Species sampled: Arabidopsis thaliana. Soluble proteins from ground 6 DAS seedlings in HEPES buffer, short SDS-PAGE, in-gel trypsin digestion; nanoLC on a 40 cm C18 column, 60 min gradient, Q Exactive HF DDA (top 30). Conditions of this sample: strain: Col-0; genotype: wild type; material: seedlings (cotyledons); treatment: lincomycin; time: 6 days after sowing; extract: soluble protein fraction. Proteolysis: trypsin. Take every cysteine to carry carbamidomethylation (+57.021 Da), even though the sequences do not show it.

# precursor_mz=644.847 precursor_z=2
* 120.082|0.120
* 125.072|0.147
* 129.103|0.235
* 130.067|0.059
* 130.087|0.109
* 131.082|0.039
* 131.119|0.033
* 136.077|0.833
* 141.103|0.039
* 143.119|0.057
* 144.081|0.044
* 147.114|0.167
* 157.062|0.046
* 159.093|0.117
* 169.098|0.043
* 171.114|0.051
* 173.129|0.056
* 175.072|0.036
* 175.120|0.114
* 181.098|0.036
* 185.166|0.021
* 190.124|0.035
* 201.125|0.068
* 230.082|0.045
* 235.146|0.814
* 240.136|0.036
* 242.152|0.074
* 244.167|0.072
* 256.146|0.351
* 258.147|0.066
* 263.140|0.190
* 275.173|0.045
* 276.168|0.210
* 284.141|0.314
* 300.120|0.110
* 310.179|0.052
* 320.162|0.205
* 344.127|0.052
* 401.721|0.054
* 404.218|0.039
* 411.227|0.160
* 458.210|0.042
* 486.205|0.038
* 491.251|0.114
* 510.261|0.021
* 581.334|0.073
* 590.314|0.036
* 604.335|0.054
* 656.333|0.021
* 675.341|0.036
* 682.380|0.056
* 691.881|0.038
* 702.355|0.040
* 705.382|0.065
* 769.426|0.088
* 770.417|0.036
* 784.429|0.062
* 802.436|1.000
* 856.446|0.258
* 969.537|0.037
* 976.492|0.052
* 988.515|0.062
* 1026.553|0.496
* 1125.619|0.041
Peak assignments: 147.11 [y1 +K], 310.18 [y2 +Y], 411.23 [y3 +T], 581.33 [y5 +GI], 682.38 [y6 +T], 856.45 [y8 +SS], 969.54 [y9 +L], 1026.55 [y10 +G], 1125.62 [y11 +V], 263.14 [b2 +YV], 320.16 [b3 +G], 129.10 [y1-18], 130.09 [y1-17], 235.15 [a2], 143.12 [internal-GL-28], 157.06 [internal-SS-18], 171.11 [internal-GL], 173.13 [internal-LS-28], 175.07 [internal-SS], 201.13 [internal-LS], 240.14 [internal-GLS-18], 258.15 [internal-GLS], 136.08 [immonium Y]
Candidates:
1. YVGLSSTGITYK [0.99]
Elemental formula: C59H93N13O19; Calculated monoisotopic mass: 1287.6711 Da; Measured neutral mass: 1287.679 Da